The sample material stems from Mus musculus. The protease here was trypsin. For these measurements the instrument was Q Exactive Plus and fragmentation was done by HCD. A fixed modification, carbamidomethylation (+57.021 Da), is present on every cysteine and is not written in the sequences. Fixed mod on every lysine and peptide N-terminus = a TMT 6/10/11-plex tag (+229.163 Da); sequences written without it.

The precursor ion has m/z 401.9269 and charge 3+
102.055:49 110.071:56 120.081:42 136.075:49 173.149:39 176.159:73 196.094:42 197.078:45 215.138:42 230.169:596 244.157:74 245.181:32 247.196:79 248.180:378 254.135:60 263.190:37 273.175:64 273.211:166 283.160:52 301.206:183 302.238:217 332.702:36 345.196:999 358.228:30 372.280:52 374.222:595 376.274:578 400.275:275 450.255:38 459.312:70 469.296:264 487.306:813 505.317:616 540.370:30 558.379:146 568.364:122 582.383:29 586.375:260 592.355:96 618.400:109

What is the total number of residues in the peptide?
Residue count: 7.

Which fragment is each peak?
376.274 → y1 +K
505.317 → y2 +E
618.400 → y3 +I
301.206 → b1 +A
400.275 → b2 +V
487.306 → b3 +S
586.375 → b4 +V
244.157 → y2-H2O^2
469.296 → b3-H2O
568.364 → b4-H2O
273.211 → a1
372.280 → a2
459.312 → a3
558.379 → a4
102.055 → immonium E
230.169 → cleaved tag

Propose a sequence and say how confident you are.
AVSVIEK
Certainty: 0.98
Not ruled out: none

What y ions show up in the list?
y1, y2 and y3.

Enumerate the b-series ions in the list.
b1, b2, b3 and b4.

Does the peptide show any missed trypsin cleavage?
None.